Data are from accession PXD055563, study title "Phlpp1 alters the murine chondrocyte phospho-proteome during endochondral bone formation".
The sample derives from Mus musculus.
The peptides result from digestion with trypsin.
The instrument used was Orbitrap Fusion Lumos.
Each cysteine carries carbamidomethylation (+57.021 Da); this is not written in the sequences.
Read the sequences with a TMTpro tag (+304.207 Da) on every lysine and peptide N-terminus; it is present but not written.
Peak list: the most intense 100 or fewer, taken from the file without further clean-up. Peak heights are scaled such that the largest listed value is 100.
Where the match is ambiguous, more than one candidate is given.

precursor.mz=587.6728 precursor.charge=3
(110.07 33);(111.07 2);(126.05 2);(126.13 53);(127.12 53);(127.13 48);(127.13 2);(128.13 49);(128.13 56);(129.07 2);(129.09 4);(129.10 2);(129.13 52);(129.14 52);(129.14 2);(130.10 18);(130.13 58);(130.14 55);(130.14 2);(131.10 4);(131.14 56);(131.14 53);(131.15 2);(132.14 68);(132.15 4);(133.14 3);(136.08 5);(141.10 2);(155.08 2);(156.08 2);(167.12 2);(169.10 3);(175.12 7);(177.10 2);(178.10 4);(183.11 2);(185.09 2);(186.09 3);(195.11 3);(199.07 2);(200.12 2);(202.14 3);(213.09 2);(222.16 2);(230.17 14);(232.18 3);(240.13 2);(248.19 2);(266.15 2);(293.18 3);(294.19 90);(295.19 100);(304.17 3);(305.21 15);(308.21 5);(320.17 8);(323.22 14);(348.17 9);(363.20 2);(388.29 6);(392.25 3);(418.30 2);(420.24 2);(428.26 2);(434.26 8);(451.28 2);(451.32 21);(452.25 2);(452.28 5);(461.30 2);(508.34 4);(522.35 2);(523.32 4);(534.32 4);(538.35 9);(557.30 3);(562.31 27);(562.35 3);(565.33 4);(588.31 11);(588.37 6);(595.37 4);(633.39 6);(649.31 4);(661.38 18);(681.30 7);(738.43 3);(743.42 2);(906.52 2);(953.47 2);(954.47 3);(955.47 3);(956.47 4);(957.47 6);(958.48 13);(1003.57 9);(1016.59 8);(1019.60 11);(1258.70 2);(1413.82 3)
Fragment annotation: y1 +K at 451.32, y2 +S at 538.35, y4 +AE at 738.43, y6 +PA at 906.52, y7 +P at 1003.57, b1 +E at 434.26, b2 +Q at 562.31, b3 +V at 661.38, a2 at 534.32, a3 at 633.39, intact tag at 305.21, reporter at 126.13, reporter at 127.12, reporter at 127.13, reporter at 127.13, reporter at 128.13, reporter at 128.13, reporter at 129.13, reporter at 129.14, reporter at 129.14, reporter at 130.13, reporter at 130.14, reporter at 130.14, reporter at 131.14, reporter at 131.14, reporter at 131.15, reporter at 132.14, reporter at 132.15, reporter at 133.14
Proposed sequence: EQVPPPAAESK
Conf.: high
Matched intensity: 61%
Backbone bonds with an ion: 8 of 10
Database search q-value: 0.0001
Taxon: Mus musculus
Measured neutral mass: 1759.997 Da